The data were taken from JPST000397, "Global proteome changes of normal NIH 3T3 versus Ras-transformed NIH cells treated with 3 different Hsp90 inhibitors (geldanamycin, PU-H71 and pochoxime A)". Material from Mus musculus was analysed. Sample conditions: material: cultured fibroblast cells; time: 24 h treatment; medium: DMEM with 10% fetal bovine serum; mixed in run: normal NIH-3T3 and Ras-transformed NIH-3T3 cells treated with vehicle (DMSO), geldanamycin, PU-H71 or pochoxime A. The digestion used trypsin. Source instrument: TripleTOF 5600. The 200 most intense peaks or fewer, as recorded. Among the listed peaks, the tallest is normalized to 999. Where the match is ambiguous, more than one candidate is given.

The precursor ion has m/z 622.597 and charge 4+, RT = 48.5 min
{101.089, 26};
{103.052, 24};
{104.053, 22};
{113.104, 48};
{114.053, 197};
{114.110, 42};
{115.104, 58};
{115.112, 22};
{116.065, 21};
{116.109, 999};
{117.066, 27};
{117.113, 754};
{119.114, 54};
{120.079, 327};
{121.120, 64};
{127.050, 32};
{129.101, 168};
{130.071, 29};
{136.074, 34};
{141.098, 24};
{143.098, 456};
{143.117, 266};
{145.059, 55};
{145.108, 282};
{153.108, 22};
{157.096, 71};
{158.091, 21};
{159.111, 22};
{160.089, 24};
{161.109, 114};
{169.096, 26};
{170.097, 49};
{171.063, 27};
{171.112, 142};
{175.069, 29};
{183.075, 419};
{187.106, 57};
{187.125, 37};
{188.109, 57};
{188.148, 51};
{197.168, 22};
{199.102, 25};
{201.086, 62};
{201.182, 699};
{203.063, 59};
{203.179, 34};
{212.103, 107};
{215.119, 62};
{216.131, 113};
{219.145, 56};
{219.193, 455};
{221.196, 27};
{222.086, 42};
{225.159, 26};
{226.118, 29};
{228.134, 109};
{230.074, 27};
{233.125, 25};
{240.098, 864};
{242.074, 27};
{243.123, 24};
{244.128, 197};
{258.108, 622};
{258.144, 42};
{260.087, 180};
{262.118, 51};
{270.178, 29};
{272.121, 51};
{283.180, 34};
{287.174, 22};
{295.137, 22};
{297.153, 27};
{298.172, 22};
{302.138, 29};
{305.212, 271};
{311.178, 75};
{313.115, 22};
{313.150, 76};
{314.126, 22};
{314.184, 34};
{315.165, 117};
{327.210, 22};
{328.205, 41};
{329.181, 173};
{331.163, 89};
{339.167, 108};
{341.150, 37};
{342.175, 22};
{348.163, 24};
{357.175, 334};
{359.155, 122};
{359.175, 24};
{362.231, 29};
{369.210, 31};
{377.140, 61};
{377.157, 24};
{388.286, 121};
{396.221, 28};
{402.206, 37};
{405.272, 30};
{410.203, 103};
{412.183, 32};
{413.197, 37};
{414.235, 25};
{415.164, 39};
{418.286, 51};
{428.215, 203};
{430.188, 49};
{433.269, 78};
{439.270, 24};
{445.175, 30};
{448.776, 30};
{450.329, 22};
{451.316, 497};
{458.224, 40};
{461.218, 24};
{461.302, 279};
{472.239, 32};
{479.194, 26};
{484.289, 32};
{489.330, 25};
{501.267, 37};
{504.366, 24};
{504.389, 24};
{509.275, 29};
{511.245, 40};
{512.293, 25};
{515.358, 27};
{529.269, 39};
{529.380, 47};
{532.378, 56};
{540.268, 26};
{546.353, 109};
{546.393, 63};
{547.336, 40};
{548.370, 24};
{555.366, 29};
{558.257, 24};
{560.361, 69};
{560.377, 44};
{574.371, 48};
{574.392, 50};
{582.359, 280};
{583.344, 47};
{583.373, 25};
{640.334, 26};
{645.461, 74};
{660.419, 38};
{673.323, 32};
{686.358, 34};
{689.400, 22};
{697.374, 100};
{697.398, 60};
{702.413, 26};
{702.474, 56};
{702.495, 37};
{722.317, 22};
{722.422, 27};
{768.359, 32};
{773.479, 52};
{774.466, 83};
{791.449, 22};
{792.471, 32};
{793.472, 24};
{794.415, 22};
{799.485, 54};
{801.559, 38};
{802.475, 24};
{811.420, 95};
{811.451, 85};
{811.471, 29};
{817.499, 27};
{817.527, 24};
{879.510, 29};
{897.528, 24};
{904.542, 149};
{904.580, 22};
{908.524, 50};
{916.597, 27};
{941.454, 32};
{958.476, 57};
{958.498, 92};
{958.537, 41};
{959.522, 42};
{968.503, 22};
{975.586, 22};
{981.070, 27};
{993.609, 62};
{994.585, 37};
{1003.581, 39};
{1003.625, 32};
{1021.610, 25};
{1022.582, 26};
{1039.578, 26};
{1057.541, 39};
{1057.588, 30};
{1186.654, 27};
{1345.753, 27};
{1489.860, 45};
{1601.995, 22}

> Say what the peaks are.
451.32 -> y1, 582.36 -> y2, 697.37 -> y3, 811.42 -> y4, 958.50 -> y5, 1489.86 -> y7, 201.09 -> b2, 258.11 -> b3, 357.18 -> b4, 428.22 -> b5, 941.45 -> y5-NH3, 1057.59 -> y14-NH3++, 183.08 -> b2-H2O, 240.10 -> b3-H2O, 339.17 -> b4-H2O, 410.20 -> b5-H2O, 509.28 -> b6-H2O, 768.36 -> b9-H2O, 329.18 -> a4, 226.12 -> SGV-H2O internal, 228.13 -> GVA internal, 242.07 -> SDG-H2O internal, 244.13 -> SGV internal, 258.14 -> AVS internal, 260.09 -> SDG internal, 270.18 -> VAV internal, 272.12 -> DGV internal, 315.17 -> SGVA internal, 359.16 -> VSDG internal, 645.46 -> VIK[iTRAQ8plex] internal, 702.47 -> GVIK[iTRAQ8plex] internal, 104.05 -> imm. M, 305.21 -> intact tag, 113.10 -> tag reporter, 114.11 -> tag reporter, 115.10 -> tag reporter, 115.11 -> tag reporter, 116.11 -> tag reporter, 117.11 -> tag reporter, 119.11 -> tag reporter, 121.12 -> tag reporter

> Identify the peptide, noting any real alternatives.
[Acetyl]-ASGVAVSDGVIK[iTRAQ8plex]VFNDMK[iTRAQ8plex] (99%)

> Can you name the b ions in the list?
b2, b3, b4 and b5.